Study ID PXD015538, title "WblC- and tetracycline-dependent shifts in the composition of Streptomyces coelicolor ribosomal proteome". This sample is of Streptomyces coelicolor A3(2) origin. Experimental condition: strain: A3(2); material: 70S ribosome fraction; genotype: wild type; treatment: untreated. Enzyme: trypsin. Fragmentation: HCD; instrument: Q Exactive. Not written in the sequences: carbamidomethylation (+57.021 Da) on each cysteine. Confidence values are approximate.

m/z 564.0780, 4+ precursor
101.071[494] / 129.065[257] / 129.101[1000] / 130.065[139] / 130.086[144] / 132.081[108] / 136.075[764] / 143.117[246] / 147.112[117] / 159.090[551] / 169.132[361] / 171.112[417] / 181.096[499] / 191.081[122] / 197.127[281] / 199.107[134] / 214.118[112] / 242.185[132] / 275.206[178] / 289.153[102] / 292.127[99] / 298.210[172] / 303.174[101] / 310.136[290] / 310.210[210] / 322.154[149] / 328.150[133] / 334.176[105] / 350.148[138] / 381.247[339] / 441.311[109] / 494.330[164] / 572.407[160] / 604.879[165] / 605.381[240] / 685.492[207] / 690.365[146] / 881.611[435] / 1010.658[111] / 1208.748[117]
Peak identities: 147.112 y1 +K; 275.206 y2 +K; 572.407 y5 +AIL; 685.492 y6 +L; 881.611 y8 +PV; 441.311 y8 2+; 1010.658 y9 +E; 1208.748 y11 +PT; 604.879 y11 2+; 171.112 b2 +VA; 334.176 b3 +Y; 690.365 b6 +WLG; 129.101 y1-H2O; 130.086 y1-NH3; 143.117 a2; 129.065 internal GA; 169.132 internal PV-CO; 181.096 internal PT-H2O; 197.127 internal PV; 199.107 internal PT; 214.118 internal GVG; 242.185 internal LK; 298.210 internal LAI; 310.136 internal PTE-H2O; 310.210 internal PVL; 322.154 internal YW-CO; 328.150 internal PTE; 350.148 internal YW; 381.247 internal PVLA; 494.330 internal PVLAI; 101.071 imm Q; 136.075 imm Y; 159.090 imm W; 605.381 y11 2+ 13C
Peptide call: VAYWLGVGAQPTEPVLAILKK 99%
Formula: C108H173N25O27
Monoisotopic mass: 2252.2933 Da
Precursor mass error: -4.6 ppm
Bonds covered: 10 of 20
Taxon: Streptomyces coelicolor